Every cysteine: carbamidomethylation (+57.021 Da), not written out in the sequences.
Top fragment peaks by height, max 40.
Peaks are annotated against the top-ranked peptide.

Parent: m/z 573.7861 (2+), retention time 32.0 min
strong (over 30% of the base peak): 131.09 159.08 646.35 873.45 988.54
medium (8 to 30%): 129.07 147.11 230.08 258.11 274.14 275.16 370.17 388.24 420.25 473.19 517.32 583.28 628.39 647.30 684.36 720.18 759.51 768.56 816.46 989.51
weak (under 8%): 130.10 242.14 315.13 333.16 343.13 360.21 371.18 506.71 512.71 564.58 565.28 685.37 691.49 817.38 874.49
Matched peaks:
ion	m/z
y1+ +K	147.11
y2+ +Q	275.16
y3+ +L	388.24
y4+ +E	517.32
y5+ +E	646.35
y6+ +I	759.51
y7+ +G	816.46
y8+ +G	873.45
y9+ +D	988.54
b2+ +SA	159.08
b3+ +D	274.14
y1-H2O+	129.07
y2-NH3+	258.11
y5-H2O+	628.39
b5-H2O+	370.17
a2+	131.09
a5+	360.21
y5+ M+1	647.30
y7+ M+1	817.38
y8+ M+1	874.49
y9+ M+1	989.51
Proposed peptides:
* SADGGIEELQK, probability 0.99
Formula: C47H79N13O20; Error: +1.1 ppm; Intensity explained: 75%; Bonds covered: 9 of 10; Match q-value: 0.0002; Order not shown by the fragments: S1-A2

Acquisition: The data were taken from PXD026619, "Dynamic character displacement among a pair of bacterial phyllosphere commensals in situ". Species listed for the study: Rhizobium sp. Leaf68 and Sphingomonas sp. Leaf257. The proteins were cleaved with trypsin. Note that the data were acquired on Orbitrap Fusion with HCD fragmentation. Low-resolution MS/MS; allow 0.5 m/z on fragment masses.